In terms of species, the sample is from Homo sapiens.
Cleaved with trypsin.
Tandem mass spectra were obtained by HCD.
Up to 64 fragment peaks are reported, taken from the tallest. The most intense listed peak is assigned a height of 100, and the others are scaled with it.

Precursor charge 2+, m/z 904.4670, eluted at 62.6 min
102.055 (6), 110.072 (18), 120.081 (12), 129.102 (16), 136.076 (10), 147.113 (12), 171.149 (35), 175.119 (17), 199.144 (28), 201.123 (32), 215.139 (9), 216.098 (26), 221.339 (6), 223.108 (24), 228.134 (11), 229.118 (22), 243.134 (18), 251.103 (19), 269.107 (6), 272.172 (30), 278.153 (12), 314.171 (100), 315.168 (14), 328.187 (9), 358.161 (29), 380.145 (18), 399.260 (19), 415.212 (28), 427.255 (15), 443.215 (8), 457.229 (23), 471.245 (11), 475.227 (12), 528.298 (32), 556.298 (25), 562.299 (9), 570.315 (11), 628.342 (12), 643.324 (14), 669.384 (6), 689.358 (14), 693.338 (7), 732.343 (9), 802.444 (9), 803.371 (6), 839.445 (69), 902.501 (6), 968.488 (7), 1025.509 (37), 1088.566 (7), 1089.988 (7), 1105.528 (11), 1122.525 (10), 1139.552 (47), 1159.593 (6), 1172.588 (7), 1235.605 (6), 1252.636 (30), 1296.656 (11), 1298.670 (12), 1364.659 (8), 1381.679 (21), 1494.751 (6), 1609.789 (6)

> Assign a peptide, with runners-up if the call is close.
VVDIELNGEPVDLHMK
Confidence: 99%

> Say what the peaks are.
102.055 (Imm-E); 110.072 (Imm-H); 129.102 (y1-H2O); 147.113 (y1); 171.149 (a2); 199.144 (b2); 201.123 (int. DI-CO); 215.139 (int. IE-CO); 228.134 (int. LN); 229.118 (int. DI); 243.134 (int. IE); 269.107 (int. HM); 278.153 (y2); 314.171 (b3); 328.187 (int. VDI); 358.161 (int. DIE); 399.260 (a4); 415.212 (y3); 427.255 (b4); 457.229 (int. VDIE); 471.245 (int. DIEL); 528.298 (y4); 556.298 (b5); 562.299 (int. PVDLH); 643.324 (y5); 669.384 (b6); 693.338 (int. PVDLHM); 839.445 (y7); 968.488 (y8); 1025.509 (y9); 1122.525 (y10-NH3); 1139.552 (y10); 1235.605 (y11-NH3); 1252.636 (y11); 1364.659 (y12-NH3); 1381.679 (y12); 1494.751 (y13); 1609.789 (y14)

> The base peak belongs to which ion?
The ion at m/z 314.171 is b3, corresponding to the first 3 residues (VVD), charge 1+.